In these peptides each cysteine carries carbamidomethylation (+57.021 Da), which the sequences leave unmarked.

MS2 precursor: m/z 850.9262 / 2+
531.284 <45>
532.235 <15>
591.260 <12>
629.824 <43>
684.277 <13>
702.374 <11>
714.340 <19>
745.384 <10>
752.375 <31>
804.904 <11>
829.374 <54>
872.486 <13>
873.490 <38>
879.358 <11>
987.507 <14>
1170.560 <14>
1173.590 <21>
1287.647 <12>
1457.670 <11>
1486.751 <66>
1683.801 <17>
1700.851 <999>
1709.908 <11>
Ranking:
1) VDVERDN(+0.98)LLDDLQR | 90%
Molecular formula: C70H117N21O28
Monoisotopic mass: 1699.8377 Da
Bonds covered: 5 of 13
Order not shown by the fragments: V1-D2, V3-E4, R5-D6, L8-D10, D11-R14
Marked peaks: precursor (1700.851) | y12 (1486.751) | b7 (829.374) | y4 (531.284) | y10(2+) (629.824) | b6 (714.340) | b10 (1170.560) | y8 (987.507) | y7 (872.486)

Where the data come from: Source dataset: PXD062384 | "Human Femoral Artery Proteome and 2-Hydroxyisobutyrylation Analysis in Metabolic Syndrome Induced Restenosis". The specimen is from Homo sapiens. The digestion used trypsin. MS instrument: timsTOF Pro. These are deconvoluted peaks, so an ion of higher charge, the precursor included, can appear at its 1+ m/z.